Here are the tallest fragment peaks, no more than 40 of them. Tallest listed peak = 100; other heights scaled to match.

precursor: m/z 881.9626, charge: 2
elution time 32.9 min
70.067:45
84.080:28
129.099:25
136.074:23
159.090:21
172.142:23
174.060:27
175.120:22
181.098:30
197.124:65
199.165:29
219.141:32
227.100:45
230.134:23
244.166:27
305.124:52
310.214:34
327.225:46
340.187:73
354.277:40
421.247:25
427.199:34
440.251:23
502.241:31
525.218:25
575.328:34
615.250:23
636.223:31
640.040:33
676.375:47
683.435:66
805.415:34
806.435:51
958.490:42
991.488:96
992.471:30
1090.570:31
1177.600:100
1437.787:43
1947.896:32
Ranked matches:
1. VPELFSVWETPFVGR | 99%
Mods: none; Formula: C85H123N19O22; Calculated monoisotopic mass: 1761.9090 Da; Mass error: +0.9 ppm; Explained intensity: 44%; Backbone bonds with an ion: 9 of 14; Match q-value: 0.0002; From protein: Uncharacterized protein LOC100576320 (100576320, A0A7M7GMT6); Residues: 174-188; Observed mass: 1761.911 Da; Peptide ends: one end was not made by the enzyme; Residues the ladder does not order: V1-P2, L4-F5, P11-G14
Annotated peaks: [(70.067, "imm(P)"), (159.090, "imm(W)"), (175.120, "y(1)"), (197.124, "b(2)"), (340.187, "int PEL"), (421.247, "b(4)-18"), (575.328, "y(5)"), (676.375, "y(6)"), (805.415, "y(7)"), (958.490, "b(8)"), (991.488, "y(8)"), (1090.570, "y(9)"), (1177.600, "y(10)"), (1437.787, "y(12)")]

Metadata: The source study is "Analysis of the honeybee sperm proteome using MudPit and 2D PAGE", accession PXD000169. Source species: Apis mellifera. The sample: material: sperm; time: adult male, 2-3 weeks after emergence; method: MudPIT, strong cation exchange then C18, Agilent QTOF. Proteolysis was carried out with trypsin.